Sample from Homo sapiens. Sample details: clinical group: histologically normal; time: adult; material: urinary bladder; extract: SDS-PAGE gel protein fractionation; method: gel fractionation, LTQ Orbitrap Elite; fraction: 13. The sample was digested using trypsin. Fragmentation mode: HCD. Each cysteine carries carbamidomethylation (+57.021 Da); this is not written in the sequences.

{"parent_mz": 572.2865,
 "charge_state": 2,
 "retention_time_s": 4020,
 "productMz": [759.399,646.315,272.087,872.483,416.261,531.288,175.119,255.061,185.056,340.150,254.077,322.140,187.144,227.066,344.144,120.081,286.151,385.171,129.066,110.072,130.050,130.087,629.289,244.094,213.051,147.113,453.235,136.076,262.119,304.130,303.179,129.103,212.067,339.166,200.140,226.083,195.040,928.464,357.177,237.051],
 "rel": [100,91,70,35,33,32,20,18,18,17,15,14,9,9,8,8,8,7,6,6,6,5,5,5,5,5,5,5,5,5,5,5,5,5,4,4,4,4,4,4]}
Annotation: 175.119 is y1 +R; 303.179 is y2 +Q; 416.261 is y3 +L; 531.288 is y4 +D; 646.315 is y5 +D; 759.399 is y6 +L; 872.483 is y7 +L; 272.087 is b2 +[Acetyl]-DN; 385.171 is b3 +L; 286.151 is y2-NH3; 629.289 is y5-NH3; 254.077 is b2-H2O; 255.061 is b2-NH3; 130.050 is a1; 244.094 is a2; 357.177 is a3; 344.144 is internal LDD
Proposed peptide: [Acetyl]-DNLLDDLQR
Probability: 99%
Modified residues: acetylation on the N-terminus
Chemical formula: C47H78N14O19
Calculated monoisotopic mass: 1142.5568 Da
Mass error: +1.5 ppm
Matched intensity: 75%
Backbone bonds with an ion: 7 of 8
Source protein: Desmin (DES, P17661)
Protein positions: 181-189
Organism: Homo sapiens
Precursor neutral mass: 1142.558 Da